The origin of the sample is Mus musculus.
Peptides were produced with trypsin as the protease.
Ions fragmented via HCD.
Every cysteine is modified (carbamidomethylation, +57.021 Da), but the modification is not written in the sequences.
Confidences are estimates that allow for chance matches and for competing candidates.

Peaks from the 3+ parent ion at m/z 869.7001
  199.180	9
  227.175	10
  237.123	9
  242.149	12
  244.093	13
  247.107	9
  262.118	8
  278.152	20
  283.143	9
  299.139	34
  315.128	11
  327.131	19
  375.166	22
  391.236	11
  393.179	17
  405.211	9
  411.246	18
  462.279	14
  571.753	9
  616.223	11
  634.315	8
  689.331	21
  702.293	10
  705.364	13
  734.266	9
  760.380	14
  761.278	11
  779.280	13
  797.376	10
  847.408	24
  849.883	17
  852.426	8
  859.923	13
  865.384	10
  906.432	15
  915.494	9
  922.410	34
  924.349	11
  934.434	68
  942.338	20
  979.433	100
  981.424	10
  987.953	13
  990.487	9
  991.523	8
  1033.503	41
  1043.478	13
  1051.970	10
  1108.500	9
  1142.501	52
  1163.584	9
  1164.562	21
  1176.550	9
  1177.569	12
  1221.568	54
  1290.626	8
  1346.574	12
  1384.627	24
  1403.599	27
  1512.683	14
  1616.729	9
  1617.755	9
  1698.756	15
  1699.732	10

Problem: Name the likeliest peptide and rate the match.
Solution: YYSSDYYYVGGFYGGCNEALMK
Chance of being right: 0.99
Competing matches: none close

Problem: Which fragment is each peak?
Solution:
- internal GGF, 262.118
- y2, 278.152
- a2, 299.139
- internal NEA, 315.128
- b2, 327.131
- y3, 391.236
- y4, 462.279
- y10(2+), 571.753
- b5, 616.223
- y6, 705.364
- b6-H2O, 761.278
- b6, 779.280
- y7, 865.384
- y8, 922.410
- b7-H2O, 924.349
- b7, 942.338
- y9, 979.433
- y10, 1142.501
- y12, 1346.574
- y13, 1403.599
Likely co-fragmented peptide: YTQLQYIGEGAYGMVSSAYDHVR (3+), giving y3 411.246, b5 634.315, y5 689.331, b6 797.376, y7 847.408, y8 934.434, y9 1033.503, y11 1221.568, y12 1384.627, y14 1512.683, y16 1698.756